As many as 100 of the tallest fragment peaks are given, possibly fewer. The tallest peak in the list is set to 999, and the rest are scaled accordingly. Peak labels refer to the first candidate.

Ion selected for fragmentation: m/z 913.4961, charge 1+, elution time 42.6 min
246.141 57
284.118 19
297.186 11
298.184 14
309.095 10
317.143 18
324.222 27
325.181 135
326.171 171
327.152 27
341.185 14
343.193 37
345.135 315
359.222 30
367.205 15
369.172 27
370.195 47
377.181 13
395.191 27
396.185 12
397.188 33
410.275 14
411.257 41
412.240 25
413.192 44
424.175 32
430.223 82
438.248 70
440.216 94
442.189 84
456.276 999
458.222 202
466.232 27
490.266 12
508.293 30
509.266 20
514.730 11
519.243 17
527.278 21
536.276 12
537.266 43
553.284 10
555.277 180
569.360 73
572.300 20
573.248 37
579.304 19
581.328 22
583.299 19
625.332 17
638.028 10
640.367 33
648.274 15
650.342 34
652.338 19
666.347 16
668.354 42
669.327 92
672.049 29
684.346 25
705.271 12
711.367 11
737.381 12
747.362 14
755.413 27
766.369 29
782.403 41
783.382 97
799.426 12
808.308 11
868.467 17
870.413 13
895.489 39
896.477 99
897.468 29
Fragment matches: 246.141 y2+ +NI; 359.222 y3+ +I; 456.276 y4+ +P; 569.360 y5+ +I; 755.413 y7+ +AD; 345.135 b4+; 458.222 b5+ +I; 555.277 b6+ +P; 668.354 b7+ +I; 782.403 b8+ +N; 440.216 b5-H2O+; 537.266 b6-H2O+; 650.342 b7-H2O+; 317.143 a4+; 430.223 a5+; 527.278 a6+; 640.367 a7+; 895.489 precursor-H2O+; 896.477 precursor-NH3+; 324.222 int. IPI; 325.181 int. PIN; 326.171 int. DIP; 897.468 precursor-NH3+ iso1
Sequence: SAADIPINI, 0.99
Elemental formula: C40H68N10O14 | Calculated mass: 912.4916 Da | Mass error: -3.1 ppm | Matched intensity: 68% | Bonds covered: 6 of 8 | Protein: Filamin-A (FLNA, P21333) | Protein positions: 1967-1975 | Organism: Homo sapiens | Measured neutral mass: 912.489 Da | Order not fixed by the main ion series: S1-A2, A3-D4

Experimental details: The sample originates from Homo sapiens. Experimental condition: material: pleural effusion cells; clinical group: epithelioid malignant pleural mesothelioma; extract: HLA class I peptides (W6/32 immunoprecipitation). The peptides under study were measured in the absence of a protease digestion step. The mass spectrometer was Bruker Daltonics timsTOF series.